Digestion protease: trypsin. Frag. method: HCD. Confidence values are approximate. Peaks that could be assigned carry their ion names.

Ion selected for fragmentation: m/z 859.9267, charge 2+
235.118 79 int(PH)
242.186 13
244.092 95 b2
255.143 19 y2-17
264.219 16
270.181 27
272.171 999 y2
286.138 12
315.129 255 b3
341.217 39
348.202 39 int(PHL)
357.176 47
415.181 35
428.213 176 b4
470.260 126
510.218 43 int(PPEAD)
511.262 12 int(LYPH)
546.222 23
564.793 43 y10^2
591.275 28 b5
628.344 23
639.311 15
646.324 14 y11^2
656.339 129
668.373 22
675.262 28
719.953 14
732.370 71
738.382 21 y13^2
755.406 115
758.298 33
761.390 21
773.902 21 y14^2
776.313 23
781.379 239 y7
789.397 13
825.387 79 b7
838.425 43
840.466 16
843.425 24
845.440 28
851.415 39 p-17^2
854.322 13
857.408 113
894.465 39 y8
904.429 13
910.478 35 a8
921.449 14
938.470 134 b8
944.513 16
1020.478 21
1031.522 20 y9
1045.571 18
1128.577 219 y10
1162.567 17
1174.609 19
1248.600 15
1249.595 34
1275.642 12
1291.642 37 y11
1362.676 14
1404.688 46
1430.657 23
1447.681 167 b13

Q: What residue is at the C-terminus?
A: Arginine, i.e. R.

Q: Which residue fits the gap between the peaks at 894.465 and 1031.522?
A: The difference is 137.057, which corresponds to histidine (H), residue mass 137.059.

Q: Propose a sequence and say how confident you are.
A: [Carbamyl]-EAALYPHLPPEADPR
Match probability: 0.99

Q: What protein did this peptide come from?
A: Sequestosome-1 (SQSTM1, Q13501), residues 379 to 393.

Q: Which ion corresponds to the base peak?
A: The peak at m/z 272.171 is the ion y2, which here means the last 2 residues (PR), charge 1+.

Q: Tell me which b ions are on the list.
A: b2, b3, b4, b5, b7, b8 and b13.